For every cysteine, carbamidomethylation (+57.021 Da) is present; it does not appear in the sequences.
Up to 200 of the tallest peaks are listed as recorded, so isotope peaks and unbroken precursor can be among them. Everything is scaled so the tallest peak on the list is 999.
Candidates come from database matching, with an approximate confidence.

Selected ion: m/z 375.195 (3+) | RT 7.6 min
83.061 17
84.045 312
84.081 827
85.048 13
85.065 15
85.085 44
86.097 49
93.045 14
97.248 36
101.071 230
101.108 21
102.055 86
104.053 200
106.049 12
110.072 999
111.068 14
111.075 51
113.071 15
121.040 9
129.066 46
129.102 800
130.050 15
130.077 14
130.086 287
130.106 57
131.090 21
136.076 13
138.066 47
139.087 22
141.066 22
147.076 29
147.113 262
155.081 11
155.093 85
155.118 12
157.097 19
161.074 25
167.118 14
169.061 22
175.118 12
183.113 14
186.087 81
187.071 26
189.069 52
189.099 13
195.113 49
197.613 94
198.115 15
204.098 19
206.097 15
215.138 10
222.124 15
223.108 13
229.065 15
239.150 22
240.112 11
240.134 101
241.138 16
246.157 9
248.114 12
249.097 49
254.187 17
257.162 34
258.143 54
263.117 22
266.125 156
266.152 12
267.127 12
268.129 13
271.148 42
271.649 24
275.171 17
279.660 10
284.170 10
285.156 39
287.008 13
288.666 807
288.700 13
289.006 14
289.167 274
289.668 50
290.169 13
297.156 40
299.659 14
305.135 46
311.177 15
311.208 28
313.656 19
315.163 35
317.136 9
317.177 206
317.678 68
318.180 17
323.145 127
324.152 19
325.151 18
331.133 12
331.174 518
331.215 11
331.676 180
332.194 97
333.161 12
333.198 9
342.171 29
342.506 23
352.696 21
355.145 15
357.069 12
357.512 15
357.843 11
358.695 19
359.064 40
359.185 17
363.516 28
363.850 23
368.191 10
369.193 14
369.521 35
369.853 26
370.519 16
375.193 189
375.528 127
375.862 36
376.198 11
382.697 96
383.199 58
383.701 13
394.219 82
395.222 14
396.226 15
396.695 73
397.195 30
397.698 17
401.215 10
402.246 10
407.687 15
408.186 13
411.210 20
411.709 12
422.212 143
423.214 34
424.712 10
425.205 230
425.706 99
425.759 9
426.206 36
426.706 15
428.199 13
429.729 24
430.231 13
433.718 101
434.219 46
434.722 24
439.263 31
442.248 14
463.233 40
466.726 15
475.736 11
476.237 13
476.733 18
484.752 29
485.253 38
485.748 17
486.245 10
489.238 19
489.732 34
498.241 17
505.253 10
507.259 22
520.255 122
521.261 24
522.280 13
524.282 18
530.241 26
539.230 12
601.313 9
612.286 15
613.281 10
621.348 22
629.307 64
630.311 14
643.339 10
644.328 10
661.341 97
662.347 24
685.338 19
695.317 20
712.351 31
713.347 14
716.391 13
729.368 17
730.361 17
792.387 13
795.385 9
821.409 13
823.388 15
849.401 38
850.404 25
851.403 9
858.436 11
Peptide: unidentified
Neutral mass: 1122.563 Da

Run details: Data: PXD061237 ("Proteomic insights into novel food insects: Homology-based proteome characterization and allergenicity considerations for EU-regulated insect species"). Conditions of this sample: material: dried whole insect powder. Proteins were cut into peptides with trypsin. Mass spectrometer used: Q Exactive HF.